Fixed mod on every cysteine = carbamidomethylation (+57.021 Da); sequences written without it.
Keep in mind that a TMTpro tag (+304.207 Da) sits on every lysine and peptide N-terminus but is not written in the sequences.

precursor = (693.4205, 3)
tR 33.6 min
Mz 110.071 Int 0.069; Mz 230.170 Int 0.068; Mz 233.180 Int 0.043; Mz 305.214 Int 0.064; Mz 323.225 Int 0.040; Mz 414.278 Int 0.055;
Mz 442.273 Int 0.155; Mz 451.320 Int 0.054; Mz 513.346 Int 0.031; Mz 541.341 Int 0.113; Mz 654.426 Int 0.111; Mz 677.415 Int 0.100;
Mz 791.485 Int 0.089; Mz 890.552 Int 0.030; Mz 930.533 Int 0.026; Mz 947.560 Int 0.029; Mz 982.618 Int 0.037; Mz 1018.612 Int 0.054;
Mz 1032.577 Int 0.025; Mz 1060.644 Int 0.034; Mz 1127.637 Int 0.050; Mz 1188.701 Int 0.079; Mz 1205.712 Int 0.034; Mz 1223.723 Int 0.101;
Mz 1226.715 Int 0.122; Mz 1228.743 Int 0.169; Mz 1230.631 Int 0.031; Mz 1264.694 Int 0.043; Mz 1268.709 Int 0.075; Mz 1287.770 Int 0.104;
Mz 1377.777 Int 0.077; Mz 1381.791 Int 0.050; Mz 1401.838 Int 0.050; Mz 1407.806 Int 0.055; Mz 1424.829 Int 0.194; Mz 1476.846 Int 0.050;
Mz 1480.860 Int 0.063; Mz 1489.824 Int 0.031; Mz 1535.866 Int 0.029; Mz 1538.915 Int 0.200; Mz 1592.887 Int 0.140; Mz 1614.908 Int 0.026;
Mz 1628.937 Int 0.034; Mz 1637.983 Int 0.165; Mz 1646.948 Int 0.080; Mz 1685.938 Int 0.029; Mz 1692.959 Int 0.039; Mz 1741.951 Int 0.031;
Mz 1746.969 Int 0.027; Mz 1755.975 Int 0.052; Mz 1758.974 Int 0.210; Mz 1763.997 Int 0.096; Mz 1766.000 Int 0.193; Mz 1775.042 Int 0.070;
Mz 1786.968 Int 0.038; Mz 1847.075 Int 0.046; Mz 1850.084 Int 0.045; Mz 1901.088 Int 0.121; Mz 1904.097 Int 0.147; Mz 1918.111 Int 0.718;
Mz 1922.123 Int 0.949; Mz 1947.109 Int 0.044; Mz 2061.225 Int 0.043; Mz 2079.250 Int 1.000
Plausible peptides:
1) HVLHVQLNRPEK - almost certain, 99%
Chemical formula: C81[13C]14H158N24[15N]4O23
Monoisotopic mass: 2077.2406 Da
Precursor error: -0.4 ppm
Bond coverage: 9 of 11
Protein's organism: Rattus norvegicus
Residues the ladder does not order: N8-R9, P10-E11
Peaks accounted for:
1424.829  y9
442.273  b1
541.341  b2
654.426  b3
1287.770  y8
677.415  y3
791.485  b4
1188.701  y7
110.071  imm(H)
305.214  tag ion
414.278  a1
1407.806  y9-NH3
451.320  y1
1018.612  b6
1401.838  b9
1060.644  y6
513.346  a2
890.552  b5
947.560  y5
930.533  y5-NH3

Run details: Taxonomy: Rattus norvegicus. Digestion: trypsin. The mass spectrometer was Q Exactive HF.